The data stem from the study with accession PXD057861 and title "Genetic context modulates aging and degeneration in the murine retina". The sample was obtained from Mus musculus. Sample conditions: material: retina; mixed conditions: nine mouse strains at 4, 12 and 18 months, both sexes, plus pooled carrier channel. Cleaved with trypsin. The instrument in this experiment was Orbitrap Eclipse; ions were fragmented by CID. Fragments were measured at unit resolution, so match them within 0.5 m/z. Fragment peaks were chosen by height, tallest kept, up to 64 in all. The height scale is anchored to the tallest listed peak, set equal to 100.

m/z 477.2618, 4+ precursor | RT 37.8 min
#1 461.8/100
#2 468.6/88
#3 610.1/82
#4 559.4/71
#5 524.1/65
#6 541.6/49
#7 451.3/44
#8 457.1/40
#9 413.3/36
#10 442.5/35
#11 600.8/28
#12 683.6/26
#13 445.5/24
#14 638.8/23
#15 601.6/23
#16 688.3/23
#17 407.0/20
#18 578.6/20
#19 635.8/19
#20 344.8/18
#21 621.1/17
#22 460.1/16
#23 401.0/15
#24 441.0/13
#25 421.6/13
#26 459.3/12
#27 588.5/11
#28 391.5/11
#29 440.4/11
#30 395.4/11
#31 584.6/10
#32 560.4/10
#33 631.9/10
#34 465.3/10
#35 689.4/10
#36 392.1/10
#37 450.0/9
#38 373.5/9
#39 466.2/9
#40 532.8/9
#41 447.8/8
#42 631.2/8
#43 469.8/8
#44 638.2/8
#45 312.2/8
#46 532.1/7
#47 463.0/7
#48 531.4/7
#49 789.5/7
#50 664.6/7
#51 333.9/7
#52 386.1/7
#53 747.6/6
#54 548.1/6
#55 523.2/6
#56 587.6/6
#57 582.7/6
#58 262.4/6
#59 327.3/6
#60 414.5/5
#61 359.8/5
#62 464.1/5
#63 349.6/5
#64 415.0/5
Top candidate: [TMTpro]-GRLESAQATFQTHR
How sure: almost certain, 99%
Modified residues: a TMTpro tag on the N-terminus
Monoisotopic mass: 1905.0141 Da
Precursor mass error: +2.1 ppm
Matched intensity: 34%
Bonds covered: 7 of 13
Protein: Arfaptin-2 (Arfip2, Q8K221)
Protein's organism: Mus musculus
Peak annotations: 610.1 -> b9^2, 559.4 -> b8^2, 524.1 -> b7^2, 541.6 -> y4, 413.3 -> y3, 683.6 -> b10^2, 688.3 -> y5, 344.8 -> y5^2, 460.1 -> b6^2, 689.4 -> y5+i, 312.2 -> y2, 789.5 -> y6, 747.6 -> b11^2